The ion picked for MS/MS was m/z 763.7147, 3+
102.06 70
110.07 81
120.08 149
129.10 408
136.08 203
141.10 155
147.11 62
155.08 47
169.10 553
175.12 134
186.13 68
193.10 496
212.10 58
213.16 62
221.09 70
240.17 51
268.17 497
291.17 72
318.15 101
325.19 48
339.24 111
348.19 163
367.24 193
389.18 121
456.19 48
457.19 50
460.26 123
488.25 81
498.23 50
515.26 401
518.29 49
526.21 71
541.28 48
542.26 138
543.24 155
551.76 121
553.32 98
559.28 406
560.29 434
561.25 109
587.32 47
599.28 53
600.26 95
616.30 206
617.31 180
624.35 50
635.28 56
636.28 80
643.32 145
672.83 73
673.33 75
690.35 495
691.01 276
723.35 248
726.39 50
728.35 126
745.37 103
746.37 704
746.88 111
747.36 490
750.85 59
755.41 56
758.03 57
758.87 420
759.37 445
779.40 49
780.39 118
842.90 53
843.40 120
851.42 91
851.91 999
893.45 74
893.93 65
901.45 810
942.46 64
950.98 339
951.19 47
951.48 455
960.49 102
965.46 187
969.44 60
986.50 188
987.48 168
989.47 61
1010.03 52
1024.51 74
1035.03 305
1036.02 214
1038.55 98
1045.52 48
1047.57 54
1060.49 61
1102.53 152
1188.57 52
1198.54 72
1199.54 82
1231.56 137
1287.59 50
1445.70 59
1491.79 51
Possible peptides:
- GYPAVVWATLEHNAHQPNER [near certain, 99%]
Mods: none
Elemental formula: C102H149N31O30
Calculated mass: 2288.1087 Da
Intensity explained: 57%
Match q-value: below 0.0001
Protein: Diaminopimelate aminotransferase (C3Y92_12020, A0A4P6HRI5)
Precursor neutral mass: 2288.122 Da
Stretches of unproven order: G1-Y2, P17-E19
Fragment ions: 102.06 E immonium, 110.07 H immonium, 136.08 Y immonium, 141.10 internal-PA-CO, 169.10 internal-PA, 175.12 y1, 193.10 a2, 212.10 internal-PN, 221.09 b2, 268.17 internal-PAV, 318.15 b3, 367.24 internal-PAVV, 389.18 b4, 515.26 y4, 543.24 y9-NH3^2, 551.76 y9^2, 553.32 internal-PAVVW, 587.32 b6, 643.32 y5, 672.83 y11^2, 673.33 y11^2 isotope, 690.35 y18^3, 723.35 y12^2, 758.87 y13^2, 759.37 y13^2 isotope, 780.39 y6, 842.90 y14-H2O^2, 843.40 y14-NH3^2, 851.42 y7, 851.91 y14^2, 901.45 y15^2, 942.46 y16-NH3^2, 950.98 y16^2, 951.48 y16^2 isotope, 965.46 y8, 986.50 y17^2, 1035.03 y18^2, 1102.53 y9, 1231.56 y10, 1445.70 y12

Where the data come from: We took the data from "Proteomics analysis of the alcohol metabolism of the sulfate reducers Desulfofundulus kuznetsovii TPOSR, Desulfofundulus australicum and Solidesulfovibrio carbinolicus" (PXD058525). Sample conditions: material: cells; genotype: wild type; treatment: electron donor: ethanol; dose: 20 mM; medium: sulfate basal medium with cobalt and vitamin B12; time: mid-exponential phase. Protease used: trypsin. The fragmentation method was HCD, and the measurements were made on Orbitrap Exploris 480.